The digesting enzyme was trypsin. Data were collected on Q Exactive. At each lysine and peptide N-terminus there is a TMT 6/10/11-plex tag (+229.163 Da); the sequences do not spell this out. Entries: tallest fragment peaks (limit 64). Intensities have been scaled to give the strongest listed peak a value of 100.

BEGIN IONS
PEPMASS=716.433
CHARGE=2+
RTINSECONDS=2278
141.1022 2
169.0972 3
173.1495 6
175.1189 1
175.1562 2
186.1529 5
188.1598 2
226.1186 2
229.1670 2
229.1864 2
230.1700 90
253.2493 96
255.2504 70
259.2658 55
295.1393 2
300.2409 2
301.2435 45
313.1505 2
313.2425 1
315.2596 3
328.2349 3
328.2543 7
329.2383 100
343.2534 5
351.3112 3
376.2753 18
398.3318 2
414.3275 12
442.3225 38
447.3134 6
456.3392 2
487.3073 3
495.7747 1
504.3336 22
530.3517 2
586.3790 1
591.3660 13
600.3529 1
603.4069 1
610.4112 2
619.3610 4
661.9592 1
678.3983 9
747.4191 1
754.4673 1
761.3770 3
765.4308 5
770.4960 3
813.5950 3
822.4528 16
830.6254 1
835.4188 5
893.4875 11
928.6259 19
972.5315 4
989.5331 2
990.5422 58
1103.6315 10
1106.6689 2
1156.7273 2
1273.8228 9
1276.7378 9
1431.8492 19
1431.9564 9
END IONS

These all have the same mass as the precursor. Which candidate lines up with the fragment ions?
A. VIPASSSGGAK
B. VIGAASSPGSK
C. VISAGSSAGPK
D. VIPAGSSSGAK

VIPAGSSSGAK (D). Match counts for b and y ions: 11 for A, 6 for B, 7 for C and 15 for D.

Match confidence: confident, 99%
Explained peaks: 329.2383 is b1; 230.1700 is whole tag; 990.5422 is y9; 301.2435 is a1; 442.3225 is b2; 504.3336 is y3; 1431.8492 is parent; 376.2753 is y1; 822.4528 is y7; 591.3660 is y4; 414.3275 is a2; 893.4875 is y8; 1103.6315 is y10; 678.3983 is y5; 447.3134 is y2; 765.4308 is y6; 972.5315 is y9-H2O; 169.0972 is int. PA; 487.3073 is y3-NH3; 141.1022 is int. PA-CO; 610.4112 is b4; 313.1505 is int. PAGS; 226.1186 is int. PAG; 495.7747 is y9^2; 754.4673 is b6; 747.4191 is y6-H2O